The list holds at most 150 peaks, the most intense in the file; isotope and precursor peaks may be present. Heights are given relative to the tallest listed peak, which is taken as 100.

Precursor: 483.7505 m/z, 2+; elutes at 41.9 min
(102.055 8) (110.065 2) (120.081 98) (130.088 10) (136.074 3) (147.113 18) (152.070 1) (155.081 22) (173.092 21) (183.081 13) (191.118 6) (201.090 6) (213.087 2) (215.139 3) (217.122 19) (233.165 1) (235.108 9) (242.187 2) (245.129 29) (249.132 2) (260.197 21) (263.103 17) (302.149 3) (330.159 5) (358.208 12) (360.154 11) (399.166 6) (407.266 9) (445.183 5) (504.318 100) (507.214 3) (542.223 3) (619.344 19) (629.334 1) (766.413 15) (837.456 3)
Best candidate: EAFDPFIK, 99%
Modifications: none
Formula: C47H67N9O13
Calculated monoisotopic mass: 965.4858 Da
Backbone bonds with an ion: 7 of 7
Peak assignments:
147.113	y1
260.197	y2
407.266	y3
504.318	y4
619.344	y5
766.413	y6
837.456	y7
201.090	b2
130.088	y1-NH3
242.187	y2-H2O
542.223	b5-H2O
102.055	a1
173.092	a2
213.087	internal DP
235.108	internal FD-CO
245.129	internal PF
263.103	internal FD
360.154	internal FDP
120.081	immonium F

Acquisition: Digestion was done with trypsin.